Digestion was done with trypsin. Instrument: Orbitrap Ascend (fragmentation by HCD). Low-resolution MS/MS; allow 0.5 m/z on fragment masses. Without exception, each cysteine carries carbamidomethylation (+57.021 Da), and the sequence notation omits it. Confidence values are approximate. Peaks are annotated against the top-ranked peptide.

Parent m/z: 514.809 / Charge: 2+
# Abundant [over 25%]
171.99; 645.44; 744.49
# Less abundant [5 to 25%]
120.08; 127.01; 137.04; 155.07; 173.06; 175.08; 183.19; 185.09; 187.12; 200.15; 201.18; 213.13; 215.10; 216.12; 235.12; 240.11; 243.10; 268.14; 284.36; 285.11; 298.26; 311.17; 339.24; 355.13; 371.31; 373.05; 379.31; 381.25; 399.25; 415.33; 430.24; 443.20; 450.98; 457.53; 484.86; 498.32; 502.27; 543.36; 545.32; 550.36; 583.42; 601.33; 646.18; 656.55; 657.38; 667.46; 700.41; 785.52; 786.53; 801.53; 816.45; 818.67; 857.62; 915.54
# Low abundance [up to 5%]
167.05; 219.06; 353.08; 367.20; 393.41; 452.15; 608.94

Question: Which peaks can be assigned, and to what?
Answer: 185.09 is y1 +R[+10.0083], 298.26 is y2 +L, 399.25 is y3 +T, 498.32 is y4 +V, 645.44 is y5 +F, 744.49 is y6 +V, 857.62 is y7 +I, 171.99 is b2 +GN, 285.11 is b3 +I, 167.05 is y1-H2O, 381.25 is y3-H2O, 155.07 is b2-NH3, 268.14 is b3-NH3, 367.20 is b4-NH3, 816.45 is a8, 120.08 is F immonium

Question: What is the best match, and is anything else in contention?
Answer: GNIVFVTLR[+10.0083] 0.99

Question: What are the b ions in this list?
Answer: b2 and b3.

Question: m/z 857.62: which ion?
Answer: m/z: 857.62 | Ion: y7 | Description: the last 7 residues (IVFVTLR), charge 1+

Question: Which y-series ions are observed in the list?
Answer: y1, y2, y3, y4, y5, y6 and y7.

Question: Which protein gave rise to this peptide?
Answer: WD repeat-containing protein 3 (WDR3, Q9UNX4), residues 24 to 32.